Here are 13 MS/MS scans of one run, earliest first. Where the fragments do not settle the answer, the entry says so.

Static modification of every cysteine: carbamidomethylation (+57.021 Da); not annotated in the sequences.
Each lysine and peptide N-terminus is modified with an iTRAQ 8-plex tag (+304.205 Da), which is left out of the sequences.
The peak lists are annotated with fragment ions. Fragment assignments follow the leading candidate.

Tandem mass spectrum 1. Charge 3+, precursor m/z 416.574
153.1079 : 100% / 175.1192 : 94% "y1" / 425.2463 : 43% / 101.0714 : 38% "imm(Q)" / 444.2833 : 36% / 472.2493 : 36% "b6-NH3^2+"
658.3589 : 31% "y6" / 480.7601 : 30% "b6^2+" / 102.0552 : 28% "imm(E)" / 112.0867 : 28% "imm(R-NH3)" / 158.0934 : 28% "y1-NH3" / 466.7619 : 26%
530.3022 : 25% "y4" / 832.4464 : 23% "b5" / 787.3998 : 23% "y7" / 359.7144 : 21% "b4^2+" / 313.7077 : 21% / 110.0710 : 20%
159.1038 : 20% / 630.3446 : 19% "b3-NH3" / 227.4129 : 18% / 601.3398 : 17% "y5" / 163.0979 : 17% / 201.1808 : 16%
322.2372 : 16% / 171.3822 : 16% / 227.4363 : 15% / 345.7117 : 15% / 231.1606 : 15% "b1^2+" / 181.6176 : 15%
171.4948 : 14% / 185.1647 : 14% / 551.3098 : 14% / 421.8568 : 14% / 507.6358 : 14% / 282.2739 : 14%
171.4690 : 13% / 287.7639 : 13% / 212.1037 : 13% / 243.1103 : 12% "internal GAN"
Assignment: REGANQLR
Reliability: 0.98

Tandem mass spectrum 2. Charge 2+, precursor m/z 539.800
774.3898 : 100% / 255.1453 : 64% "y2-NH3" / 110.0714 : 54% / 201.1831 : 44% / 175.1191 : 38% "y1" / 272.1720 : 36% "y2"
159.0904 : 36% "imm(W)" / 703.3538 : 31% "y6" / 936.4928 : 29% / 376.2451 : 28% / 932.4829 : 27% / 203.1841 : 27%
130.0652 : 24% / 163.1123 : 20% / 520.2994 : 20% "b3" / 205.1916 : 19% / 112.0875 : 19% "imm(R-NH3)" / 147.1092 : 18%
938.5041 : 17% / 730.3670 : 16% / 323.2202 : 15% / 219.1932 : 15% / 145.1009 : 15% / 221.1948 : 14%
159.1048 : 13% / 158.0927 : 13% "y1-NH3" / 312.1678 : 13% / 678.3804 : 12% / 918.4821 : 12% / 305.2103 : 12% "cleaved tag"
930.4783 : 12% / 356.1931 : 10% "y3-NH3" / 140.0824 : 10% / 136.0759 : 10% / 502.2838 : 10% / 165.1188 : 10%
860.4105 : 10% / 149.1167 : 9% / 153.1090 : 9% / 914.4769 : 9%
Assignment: AGSWTPR
Reliability: 0.75

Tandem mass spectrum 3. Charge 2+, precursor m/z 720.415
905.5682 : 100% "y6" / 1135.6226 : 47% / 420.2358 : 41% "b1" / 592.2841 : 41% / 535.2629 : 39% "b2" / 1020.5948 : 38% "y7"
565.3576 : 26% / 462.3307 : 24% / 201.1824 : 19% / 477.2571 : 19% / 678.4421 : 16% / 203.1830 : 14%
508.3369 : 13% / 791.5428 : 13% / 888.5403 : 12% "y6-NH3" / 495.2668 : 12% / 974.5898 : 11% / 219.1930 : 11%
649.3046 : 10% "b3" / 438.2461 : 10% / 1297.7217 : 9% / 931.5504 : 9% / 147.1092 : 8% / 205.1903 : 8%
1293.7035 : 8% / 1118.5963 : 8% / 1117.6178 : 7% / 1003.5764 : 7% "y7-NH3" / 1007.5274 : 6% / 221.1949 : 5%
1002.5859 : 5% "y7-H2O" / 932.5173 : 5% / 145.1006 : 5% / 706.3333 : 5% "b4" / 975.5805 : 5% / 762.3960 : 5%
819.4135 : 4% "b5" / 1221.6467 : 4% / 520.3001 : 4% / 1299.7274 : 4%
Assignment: DDNGLVAK
Reliability: 0.60

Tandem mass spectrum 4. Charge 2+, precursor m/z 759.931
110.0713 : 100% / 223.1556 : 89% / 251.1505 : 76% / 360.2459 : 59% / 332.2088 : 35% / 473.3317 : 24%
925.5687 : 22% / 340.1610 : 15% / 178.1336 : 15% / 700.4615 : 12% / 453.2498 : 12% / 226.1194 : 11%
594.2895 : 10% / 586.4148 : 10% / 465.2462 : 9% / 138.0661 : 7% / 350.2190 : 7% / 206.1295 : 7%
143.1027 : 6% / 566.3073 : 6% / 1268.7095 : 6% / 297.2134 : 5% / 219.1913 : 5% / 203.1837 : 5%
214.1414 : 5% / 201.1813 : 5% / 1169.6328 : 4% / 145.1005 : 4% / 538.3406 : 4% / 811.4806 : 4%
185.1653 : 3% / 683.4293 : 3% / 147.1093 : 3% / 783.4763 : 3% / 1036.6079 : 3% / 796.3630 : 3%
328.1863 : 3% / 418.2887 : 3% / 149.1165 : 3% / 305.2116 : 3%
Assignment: no confident match

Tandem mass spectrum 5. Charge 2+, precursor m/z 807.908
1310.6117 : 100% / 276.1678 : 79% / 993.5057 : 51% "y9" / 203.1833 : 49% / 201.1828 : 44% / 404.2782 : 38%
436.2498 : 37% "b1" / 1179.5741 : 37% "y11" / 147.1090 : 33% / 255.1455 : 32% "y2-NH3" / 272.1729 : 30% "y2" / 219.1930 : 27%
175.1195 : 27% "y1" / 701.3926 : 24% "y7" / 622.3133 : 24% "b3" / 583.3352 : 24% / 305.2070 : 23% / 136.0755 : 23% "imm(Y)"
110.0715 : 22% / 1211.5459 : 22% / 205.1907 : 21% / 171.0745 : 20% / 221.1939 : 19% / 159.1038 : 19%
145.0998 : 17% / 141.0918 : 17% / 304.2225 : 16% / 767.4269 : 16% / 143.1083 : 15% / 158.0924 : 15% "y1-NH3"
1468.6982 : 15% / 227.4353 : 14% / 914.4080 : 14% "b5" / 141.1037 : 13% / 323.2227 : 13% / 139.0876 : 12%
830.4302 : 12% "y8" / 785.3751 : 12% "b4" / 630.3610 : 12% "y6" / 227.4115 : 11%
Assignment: MADYEATSAVPR
Reliability: 0.98

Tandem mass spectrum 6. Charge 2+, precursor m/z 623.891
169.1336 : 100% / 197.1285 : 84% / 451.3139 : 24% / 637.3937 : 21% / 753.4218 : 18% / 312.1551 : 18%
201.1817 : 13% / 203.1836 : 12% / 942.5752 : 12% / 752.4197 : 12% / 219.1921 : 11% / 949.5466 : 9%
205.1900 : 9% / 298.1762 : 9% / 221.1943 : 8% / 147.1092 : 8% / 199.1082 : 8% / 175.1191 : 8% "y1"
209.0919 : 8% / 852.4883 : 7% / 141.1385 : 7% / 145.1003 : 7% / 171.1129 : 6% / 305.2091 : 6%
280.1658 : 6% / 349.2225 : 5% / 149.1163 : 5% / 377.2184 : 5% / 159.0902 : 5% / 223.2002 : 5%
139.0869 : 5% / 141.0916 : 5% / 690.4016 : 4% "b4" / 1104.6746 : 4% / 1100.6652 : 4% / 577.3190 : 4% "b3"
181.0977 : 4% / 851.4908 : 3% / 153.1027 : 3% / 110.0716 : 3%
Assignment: GTNIVALVR
Reliability: 0.50

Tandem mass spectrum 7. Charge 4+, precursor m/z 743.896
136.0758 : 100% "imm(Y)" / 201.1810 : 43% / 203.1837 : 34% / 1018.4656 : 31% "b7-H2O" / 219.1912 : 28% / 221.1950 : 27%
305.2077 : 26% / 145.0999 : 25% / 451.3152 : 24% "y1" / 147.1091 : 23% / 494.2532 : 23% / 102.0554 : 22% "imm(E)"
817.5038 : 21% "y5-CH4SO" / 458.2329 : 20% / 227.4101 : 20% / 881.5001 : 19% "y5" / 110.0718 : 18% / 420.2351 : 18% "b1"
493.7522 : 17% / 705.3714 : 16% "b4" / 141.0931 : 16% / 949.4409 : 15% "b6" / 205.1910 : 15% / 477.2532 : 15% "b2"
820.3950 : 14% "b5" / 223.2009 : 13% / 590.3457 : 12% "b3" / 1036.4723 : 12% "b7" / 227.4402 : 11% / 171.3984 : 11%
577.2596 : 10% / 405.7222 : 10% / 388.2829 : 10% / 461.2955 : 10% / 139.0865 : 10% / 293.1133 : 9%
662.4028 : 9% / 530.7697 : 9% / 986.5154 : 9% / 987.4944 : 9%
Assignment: DGIDDESYEAIFKPVM[+15.9949]SK
Reliability: 0.95
Protein: Histone deacetylase (HDAC1, A0A8C2P5Y0)

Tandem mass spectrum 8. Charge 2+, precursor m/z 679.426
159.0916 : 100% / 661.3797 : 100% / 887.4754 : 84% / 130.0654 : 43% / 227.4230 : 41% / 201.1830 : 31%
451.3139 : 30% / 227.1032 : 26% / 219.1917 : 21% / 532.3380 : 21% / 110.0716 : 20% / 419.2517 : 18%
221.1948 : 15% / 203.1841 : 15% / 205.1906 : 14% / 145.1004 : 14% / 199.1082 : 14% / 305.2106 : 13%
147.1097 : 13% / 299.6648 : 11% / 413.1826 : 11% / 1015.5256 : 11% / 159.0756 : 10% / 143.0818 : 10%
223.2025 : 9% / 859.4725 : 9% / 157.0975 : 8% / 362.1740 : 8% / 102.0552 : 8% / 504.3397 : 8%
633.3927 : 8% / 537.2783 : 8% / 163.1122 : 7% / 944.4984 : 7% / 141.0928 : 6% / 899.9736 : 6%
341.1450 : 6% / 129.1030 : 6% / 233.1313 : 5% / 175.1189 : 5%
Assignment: no reliable match

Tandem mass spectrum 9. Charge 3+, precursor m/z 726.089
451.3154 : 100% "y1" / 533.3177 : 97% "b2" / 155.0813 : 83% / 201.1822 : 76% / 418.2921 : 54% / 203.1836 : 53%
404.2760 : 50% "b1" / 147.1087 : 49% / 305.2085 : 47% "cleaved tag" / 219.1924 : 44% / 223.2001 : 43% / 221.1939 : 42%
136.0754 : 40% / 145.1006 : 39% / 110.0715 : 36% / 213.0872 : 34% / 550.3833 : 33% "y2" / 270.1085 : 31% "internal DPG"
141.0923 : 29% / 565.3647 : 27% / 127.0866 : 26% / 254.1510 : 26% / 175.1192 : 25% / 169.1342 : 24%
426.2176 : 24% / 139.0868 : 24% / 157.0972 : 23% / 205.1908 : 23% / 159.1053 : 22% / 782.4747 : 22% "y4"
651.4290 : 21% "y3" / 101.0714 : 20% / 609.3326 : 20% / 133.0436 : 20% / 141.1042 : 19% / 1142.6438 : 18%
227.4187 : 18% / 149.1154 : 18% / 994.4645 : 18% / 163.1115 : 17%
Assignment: VEPPVSLDPGVMTVK
Reliability: 0.75

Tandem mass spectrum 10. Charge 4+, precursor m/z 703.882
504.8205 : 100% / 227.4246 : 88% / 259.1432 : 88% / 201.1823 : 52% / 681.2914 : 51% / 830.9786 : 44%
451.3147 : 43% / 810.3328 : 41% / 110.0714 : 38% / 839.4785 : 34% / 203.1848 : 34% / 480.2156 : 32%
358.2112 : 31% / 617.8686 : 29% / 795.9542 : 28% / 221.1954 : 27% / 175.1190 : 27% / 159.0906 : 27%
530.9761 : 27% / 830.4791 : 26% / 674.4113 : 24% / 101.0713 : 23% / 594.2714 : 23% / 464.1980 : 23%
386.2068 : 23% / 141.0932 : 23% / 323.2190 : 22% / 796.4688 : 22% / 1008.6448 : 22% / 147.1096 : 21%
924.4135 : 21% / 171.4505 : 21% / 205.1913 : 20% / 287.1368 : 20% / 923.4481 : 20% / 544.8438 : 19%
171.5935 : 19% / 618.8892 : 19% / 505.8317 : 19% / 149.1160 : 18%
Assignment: none found

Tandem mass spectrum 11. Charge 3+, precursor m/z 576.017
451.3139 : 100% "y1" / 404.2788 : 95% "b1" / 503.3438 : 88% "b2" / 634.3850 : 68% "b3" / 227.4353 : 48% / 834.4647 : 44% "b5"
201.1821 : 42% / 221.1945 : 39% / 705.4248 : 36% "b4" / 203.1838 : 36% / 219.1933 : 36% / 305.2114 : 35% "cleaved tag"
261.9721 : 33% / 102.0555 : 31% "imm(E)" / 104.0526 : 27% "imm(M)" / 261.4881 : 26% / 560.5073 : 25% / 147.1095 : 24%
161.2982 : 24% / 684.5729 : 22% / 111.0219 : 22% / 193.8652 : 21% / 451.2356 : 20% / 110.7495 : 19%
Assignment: VVMAELTNLK
Reliability: 0.90

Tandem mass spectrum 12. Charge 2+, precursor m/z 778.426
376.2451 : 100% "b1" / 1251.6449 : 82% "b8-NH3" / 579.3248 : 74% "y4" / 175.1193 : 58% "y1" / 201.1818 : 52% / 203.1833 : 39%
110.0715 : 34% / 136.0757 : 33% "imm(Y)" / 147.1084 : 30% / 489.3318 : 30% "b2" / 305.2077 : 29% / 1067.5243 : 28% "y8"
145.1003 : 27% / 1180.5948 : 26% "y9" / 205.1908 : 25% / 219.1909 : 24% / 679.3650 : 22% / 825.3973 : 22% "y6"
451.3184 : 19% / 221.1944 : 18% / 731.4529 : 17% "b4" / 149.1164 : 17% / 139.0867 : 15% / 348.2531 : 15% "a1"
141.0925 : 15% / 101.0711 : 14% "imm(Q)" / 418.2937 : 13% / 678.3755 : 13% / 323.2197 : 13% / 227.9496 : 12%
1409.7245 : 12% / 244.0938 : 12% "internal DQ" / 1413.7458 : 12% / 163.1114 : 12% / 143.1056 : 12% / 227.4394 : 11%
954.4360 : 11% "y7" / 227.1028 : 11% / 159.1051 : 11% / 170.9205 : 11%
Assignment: AILEMDQYIR
Reliability: 0.85

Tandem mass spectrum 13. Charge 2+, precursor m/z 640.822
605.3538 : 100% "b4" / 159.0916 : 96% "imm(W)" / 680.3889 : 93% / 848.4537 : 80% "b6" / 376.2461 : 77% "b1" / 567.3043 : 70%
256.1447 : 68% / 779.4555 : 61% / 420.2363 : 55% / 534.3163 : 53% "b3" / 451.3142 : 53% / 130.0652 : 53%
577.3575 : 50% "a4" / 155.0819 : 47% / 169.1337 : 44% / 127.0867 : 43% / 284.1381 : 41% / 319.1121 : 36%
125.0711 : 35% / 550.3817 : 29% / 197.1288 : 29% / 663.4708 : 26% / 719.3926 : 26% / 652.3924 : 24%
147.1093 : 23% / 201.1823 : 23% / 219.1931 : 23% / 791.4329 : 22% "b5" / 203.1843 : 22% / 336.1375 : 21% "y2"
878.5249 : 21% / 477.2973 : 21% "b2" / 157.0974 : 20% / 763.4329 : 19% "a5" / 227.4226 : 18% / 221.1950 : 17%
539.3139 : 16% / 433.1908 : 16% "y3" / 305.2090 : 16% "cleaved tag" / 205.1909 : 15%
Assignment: ATGAWGPWM
Reliability: 0.95
Probable co-eluting peptide: DFLVVPSPVLVK/3 at m/z 641.07, with y1 451.3142, y2 550.3817, b2 567.3043, y3 663.4708, b3 680.3889, b4 779.4555, b5 878.5249

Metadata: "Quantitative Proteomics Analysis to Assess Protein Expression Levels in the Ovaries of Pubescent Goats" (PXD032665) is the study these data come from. Material from Capra hircus was analysed. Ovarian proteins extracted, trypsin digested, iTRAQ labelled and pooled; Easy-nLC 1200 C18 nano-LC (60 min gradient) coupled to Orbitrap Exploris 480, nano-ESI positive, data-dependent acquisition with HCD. Sample conditions: strain: Anhui white goat; material: ovary; itraq mix: prepubertal and pubertal ovaries. The peptides come from proteins digested with trypsin.